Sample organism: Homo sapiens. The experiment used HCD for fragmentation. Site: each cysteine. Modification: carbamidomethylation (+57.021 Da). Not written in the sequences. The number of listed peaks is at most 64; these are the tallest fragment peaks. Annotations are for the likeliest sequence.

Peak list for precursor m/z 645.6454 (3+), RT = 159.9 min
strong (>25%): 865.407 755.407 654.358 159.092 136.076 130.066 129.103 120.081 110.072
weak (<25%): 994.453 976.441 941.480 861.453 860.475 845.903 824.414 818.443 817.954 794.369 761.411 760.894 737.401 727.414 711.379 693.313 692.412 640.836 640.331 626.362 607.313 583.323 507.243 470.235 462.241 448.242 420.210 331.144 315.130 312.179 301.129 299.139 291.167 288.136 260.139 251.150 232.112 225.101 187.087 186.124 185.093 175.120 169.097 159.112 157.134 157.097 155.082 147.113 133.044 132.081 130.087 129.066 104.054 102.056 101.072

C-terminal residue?
Lysine (K).

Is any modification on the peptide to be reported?
No, none to report.

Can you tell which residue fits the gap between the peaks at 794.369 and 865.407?
The peaks are 71.038 apart, matching alanine (A) with residue mass 71.037.

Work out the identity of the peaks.
102.056 → immonium E
129.103 → y1-H2O
130.087 → y1-NH3
147.113 → y1
157.097 → int. PS-CO
159.092 → immonium W
185.093 → int. PS
260.139 → int. TW-CO
288.136 → int. TW
291.167 → y3
420.210 → y4
462.241 → b8-H2O++
470.235 → b4
507.243 → y5
583.323 → b5
626.362 → a6
654.358 → b6
727.414 → a7
737.401 → b7-H2O
755.407 → b7
794.369 → y7
865.407 → y8
941.480 → b8
976.441 → y9-H2O
994.453 → y9

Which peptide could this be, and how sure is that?
REPSLATWEATWSEGSK, near certain, 99%

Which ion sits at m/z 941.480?
m/z 941.480 corresponds to b8, i.e. the first 8 residues (REPSLATW), charge 1+.

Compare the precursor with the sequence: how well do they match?
Theoretical m/z = 645.6463, thus error = -1.4 ppm.

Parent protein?
LIM domain only protein 7 (LMO7, Q8WWI1), residues 1292 to 1308.

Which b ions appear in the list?
b4, b5, b6, b7 and b8.